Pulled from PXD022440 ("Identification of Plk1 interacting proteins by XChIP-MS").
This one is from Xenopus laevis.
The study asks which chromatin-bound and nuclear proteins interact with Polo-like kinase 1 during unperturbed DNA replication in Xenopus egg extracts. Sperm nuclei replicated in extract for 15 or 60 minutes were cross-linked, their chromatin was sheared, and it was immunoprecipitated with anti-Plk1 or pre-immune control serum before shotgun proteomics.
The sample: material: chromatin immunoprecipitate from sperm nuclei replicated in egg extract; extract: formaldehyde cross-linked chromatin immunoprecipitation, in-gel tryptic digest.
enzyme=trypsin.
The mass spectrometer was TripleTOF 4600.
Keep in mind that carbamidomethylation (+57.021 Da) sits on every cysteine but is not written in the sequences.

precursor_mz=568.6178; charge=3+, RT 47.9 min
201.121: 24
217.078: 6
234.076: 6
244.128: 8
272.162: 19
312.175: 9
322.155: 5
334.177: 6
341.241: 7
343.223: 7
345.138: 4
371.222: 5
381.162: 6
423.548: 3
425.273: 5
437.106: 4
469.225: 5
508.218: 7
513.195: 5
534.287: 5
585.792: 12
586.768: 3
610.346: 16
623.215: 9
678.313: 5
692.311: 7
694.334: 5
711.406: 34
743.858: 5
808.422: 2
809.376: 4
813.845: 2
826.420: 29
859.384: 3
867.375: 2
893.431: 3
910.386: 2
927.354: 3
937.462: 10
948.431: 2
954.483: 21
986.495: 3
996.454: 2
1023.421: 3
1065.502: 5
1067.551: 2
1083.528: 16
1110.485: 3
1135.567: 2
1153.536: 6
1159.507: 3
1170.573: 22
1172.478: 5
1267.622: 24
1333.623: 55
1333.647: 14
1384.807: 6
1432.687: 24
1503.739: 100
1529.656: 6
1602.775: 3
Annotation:
201.121,b2
272.162,b3
312.175,y2
334.177,AVY internal
371.222,b4
469.225,y8-NH3^2
534.287,b5
610.346,y5
743.858,y13-NH3^2
809.376,y7-NH3
826.420,y7
937.462,y8-NH3
954.483,y8
1065.502,y9-H2O
1083.528,y9
1153.536,y10-NH3
1170.573,y10
1333.623,y11
1432.687,y12
1503.739,y13
1602.775,y14
Possible sequences:
1) TVAVYSEQDTGQIHR 99%
Molecular formula: C72H114N22O26
Monoisotopic mass: 1702.8275 Da
Mass error: +2.4 ppm
Matched intensity: 62%
Bond coverage: 10 of 14
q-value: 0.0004
Source protein: Pyruvate carboxylase (LOC108715122, A0A1L8GCZ4)
Position in protein: 63-77
Species: Xenopus laevis
Neutral mass: 1702.832 Da
Order not fixed by the main ion series: D9-T10, G11-I13, H14-R15